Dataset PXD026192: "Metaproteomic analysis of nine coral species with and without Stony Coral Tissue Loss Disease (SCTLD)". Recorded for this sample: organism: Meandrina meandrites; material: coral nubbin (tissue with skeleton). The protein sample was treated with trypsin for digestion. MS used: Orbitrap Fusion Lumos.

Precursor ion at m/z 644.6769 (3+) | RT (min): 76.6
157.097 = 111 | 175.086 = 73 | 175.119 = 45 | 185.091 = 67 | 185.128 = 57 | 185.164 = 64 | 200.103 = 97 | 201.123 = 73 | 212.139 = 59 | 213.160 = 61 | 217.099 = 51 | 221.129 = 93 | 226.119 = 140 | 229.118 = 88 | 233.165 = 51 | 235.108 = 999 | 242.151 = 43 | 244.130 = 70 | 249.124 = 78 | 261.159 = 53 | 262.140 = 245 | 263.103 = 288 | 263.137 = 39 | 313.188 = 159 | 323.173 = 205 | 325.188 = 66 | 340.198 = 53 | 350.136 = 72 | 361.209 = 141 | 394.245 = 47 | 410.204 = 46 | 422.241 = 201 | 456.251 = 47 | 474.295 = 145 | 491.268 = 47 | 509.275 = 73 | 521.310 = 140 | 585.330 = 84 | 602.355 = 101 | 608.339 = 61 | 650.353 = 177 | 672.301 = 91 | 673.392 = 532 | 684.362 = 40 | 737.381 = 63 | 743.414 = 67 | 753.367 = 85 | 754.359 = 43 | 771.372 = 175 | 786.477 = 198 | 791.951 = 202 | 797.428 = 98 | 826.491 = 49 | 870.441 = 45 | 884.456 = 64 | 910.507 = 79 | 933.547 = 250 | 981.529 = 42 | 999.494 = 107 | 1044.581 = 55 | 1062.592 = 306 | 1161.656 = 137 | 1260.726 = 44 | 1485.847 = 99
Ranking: {"DFSPPQVVEFLAQLVDK": "99%"}
Molecular formula: C90H138N20O27
Precursor mass error: +2.5 ppm
Matched intensity: 84%
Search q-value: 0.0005
Precursor neutral mass: 1931.009 Da
Stretches of unproven order: D1-F2, P5-Q6, D16-K17
Matched peaks: 235.108 a2, 673.392 y6, 1062.592 y9, 263.103 b2, 933.547 y8, 262.140 y2, 323.173 int. PPQ, 791.951 y14^2, 422.241 int. PPQV, 786.477 y7, 650.353 int. PPQVVE, 771.372 b7, 313.188 int. LAQ, 474.295 y4, 361.209 y3, 521.310 int. PPQVV, 226.119 int. PQ, 1161.656 y10, 157.097 int. SP-28, 999.494 b9, 602.355 y5, 1485.847 y13, 200.103 int. AQ, 672.301 b6, 229.118 int. VE, 753.367 b7-18, 585.330 y5-17, 201.123 int. VE-28, 350.136 b3, 244.130 y2-18, 185.091 int. SP, 325.188 int. PQV, 185.164 int. LV-28, 213.160 int. LV, 185.128 int. LA, 1044.581 y9-18, 261.159 int. FL, 233.165 int. FL-28, 456.251 int. QVVE, 410.204 int. SPPQ, 870.441 b8, 1260.726 y11, 242.151 int. QL